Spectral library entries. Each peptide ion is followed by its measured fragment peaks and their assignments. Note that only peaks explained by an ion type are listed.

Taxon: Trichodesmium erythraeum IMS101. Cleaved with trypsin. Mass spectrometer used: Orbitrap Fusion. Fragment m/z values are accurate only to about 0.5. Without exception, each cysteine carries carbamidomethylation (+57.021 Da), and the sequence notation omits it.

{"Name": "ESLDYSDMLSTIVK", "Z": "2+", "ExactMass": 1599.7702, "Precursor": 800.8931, "masses": [136.0, 460.2, 547.2, 906.4, 993.4], "heights": [100, 38, 41, 39, 92], "ion": ["Y immonium", "y4", "y5", "y8", "y9"]}
Match probability: 99%

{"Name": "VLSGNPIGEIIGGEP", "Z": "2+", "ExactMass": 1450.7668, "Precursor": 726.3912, "masses": [185.0, 213.0, 300.1, 339.0, 357.1, 453.1, 454.1, 471.2, 551.2, 567.2, 568.1, 664.3, 738.3, 849.4, 866.3, 867.3, 868.4, 963.4, 980.4], "heights": [28, 36, 31, 18, 49, 23, 29, 26, 38, 18, 44, 21, 24, 25, 17, 100, 34, 22, 54], "ion": ["a2", "b2", "b3", "b4-H2O", "b4", "b5-H2O", "b5-NH3 or y5-H2O", "b5", "b6-NH3", "y6-H2O", "b6", "b7-NH3", "b8", "b9-H2O", "y9-H2O", "b9", "b9 M+1", "b10-NH3 or y10-H2O", "b10"]}
Match probability: 99%

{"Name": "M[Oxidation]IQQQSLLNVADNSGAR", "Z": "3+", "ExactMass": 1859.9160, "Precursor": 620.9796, "masses": [175.1, 228.1, 233.0, 390.2, 395.2, 504.1, 517.1, 602.1, 645.2, 690.2, 691.3, 714.2, 732.3, 789.3, 790.3, 799.3, 827.3, 828.3, 886.3, 903.4, 1016.4], "heights": [15, 11, 18, 12, 10, 48, 17, 9, 8, 100, 33, 25, 20, 26, 11, 10, 12, 13, 9, 31, 8], "ion": ["y1", "y2-H2O", "a2", "y4", "y8^2+", "y5", "b4", "y6-NH3", "b5", "y7", "y7 M+1", "b6-H2O", "b6", "y8", "y8 M+1", "b15-H2O^2+", "b7-H2O", "b7-NH3", "y9-NH3", "y9", "y10"]}
Match probability: 99%